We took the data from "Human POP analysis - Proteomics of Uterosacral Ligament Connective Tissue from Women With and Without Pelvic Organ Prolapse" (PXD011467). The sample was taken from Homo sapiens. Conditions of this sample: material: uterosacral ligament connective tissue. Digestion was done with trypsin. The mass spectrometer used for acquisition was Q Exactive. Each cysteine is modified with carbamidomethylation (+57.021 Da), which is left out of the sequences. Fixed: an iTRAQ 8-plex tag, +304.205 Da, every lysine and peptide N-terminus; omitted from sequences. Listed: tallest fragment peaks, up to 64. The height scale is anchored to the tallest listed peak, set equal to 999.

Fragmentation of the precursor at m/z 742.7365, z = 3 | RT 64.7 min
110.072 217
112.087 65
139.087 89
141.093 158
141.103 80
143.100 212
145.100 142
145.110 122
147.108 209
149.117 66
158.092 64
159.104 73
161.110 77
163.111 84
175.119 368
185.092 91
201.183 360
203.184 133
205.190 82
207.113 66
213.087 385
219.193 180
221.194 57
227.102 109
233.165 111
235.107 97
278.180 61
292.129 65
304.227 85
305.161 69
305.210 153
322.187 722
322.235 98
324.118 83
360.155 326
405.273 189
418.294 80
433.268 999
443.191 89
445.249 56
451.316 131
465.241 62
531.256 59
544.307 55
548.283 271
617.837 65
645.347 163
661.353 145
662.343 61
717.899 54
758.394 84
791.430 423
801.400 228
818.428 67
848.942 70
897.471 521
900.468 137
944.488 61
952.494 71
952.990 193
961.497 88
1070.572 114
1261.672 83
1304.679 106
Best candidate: QPDFISFGLVGGRPEFR - 99%
Mods: only the fixed ones; Monoisotopic mass: 2225.1900 Da; Mass error: -1.0 ppm; Matched intensity: 63%; Source protein: Basement membrane-specific heparan sulfate proteoglycan core protein (HSPG2, P98160)
Matched peaks: y1 +R at 175.119; y2 +F at 322.187; y4 +PE at 548.283; y7 +GGR at 818.428; y10++ +GLV at 544.307; y11++ +F at 617.837; y12++ +S at 661.353; y13++ +I at 717.899; y14++ +F at 791.430; y15++ +D at 848.942; y16++ +P at 897.471; b1 +Q at 433.268; b3 +PD at 645.347; y1-NH3 at 158.092; y2-NH3 at 305.161; y4-NH3 at 531.256; y7-NH3 at 801.400; y8-NH3 at 900.468; y10-NH3 at 1070.572; y12-NH3 at 1304.679; b15-NH3++ at 944.488; a1 at 405.273; PD-CO internal at 185.092; SF-CO internal at 207.113; PD internal at 213.087; PE internal at 227.102; SF internal at 235.107; SFG internal at 292.129; PDF internal at 360.155; imm R-NH3 at 112.087; cleaved tag at 305.210